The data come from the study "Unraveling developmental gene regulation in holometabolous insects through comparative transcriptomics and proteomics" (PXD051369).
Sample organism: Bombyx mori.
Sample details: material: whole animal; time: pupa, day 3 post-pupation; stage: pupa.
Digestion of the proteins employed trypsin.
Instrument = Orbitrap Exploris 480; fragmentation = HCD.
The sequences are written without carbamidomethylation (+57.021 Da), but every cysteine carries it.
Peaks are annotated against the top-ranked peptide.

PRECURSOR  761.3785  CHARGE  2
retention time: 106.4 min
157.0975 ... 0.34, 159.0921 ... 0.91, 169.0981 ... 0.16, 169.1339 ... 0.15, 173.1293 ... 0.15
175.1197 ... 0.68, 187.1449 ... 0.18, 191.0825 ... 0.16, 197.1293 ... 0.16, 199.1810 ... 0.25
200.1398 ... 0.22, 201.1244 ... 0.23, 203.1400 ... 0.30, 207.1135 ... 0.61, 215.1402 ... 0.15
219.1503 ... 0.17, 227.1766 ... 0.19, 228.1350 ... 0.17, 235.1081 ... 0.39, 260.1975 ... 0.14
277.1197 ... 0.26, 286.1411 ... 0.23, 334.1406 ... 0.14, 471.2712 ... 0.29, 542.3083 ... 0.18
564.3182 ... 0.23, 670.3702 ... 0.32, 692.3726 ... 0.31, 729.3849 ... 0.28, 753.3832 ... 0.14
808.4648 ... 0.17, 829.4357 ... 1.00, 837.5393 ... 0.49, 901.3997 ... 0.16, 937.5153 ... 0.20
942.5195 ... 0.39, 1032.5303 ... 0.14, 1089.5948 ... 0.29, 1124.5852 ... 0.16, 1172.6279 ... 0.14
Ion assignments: y1 (175.1197), y4 (564.3182), y5 (692.3726), y6 (829.4357), y7 (942.5195), y8 (1089.5948), b2 (157.0975), b3 (286.1411), y9-CH4SO (1172.6279), precursor-CH4SO^2 (729.3849)
Peptide matches:
1. GVEM[Oxidation]FIHQFLER: 0.99
Chemical formula: C69H104N18O19S | Share of listed intensity explained: 35% | Taxon: Bombyx mori